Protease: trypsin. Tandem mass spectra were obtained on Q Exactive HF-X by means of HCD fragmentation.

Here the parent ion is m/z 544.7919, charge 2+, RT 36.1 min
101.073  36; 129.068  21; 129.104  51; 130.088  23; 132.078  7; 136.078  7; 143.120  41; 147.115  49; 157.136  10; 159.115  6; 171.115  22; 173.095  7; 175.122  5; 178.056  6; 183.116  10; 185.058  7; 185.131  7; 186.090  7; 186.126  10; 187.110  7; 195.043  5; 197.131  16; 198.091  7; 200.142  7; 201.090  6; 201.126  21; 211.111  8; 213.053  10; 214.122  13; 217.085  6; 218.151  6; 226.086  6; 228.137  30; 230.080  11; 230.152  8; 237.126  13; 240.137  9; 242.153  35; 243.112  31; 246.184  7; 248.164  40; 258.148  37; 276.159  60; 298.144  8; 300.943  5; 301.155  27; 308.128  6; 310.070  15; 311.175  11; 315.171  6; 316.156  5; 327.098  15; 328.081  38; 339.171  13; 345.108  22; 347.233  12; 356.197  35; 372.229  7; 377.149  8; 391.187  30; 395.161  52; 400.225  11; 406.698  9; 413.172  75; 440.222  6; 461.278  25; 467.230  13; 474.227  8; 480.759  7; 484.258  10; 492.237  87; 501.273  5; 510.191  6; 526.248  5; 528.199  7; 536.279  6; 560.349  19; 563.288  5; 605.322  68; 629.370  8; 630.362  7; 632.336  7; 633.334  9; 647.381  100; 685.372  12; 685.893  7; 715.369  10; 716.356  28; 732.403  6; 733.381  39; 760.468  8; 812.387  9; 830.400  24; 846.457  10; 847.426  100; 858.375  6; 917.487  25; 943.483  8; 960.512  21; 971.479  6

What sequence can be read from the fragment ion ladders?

Charge 2+ and m/z 544.7919 put the neutral mass of the precursor at 1087.569 Da.

y series from the C-terminal end, starting value H2O + H+ (19.018):
y1 147.115: +128.097 = K
y2 276.159: +129.044 = E
y3 391.187: +115.028 = D
y4 492.237: +101.050 = T
y5 605.322: +113.085 = L/I
y6 733.381: +128.059 = Q
y7 847.426: +114.045 = N
y8 960.512: +113.086 = L/I
From the final y ion to the full peptide (MH+): 128.06 = possibly Q, or A + G

With a proton (1.007) as the starting point, the b ladder from the N-terminus reads:
b 129.068: +128.061 = possibly Q, or A + G
b 242.153: +113.085 = L/I
b 356.197: +114.044 = N
b 484.258: +128.061 = Q

Combined: <128.061>LNQLTDEK. These steps give only the mass of each gap. Each L may be isoleucine.

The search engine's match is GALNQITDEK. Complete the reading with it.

128.061 Da is GA, whose residues add up to 128.059.
The peptide's calculated mass is 1087.551 Da.

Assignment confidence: 0.99
Identified fragments: 101.073 = a2; 129.068 = b2; 129.104 = y1-H2O; 130.088 = y1-NH3; 147.115 = y1; 157.136 = internal AL-CO; 185.131 = internal AL; 200.142 = internal LN-CO; 217.085 = internal TD; 228.137 = internal LN; 242.153 = b3; 243.112 = internal NQ; 258.148 = y2-H2O; 276.159 = y2; 339.171 = b4-NH3; 356.197 = b4; 391.187 = y3; 467.230 = b5-NH3; 474.227 = y4-H2O; 480.759 = y8 2+; 484.258 = b5; 492.237 = y4; 536.279 = precursor-NH3 2+; 605.322 = y5; 715.369 = y6-H2O; 716.356 = y6-NH3; 733.381 = y6; 830.400 = y7-NH3; 847.426 = y7; 943.483 = y8-NH3; 960.512 = y8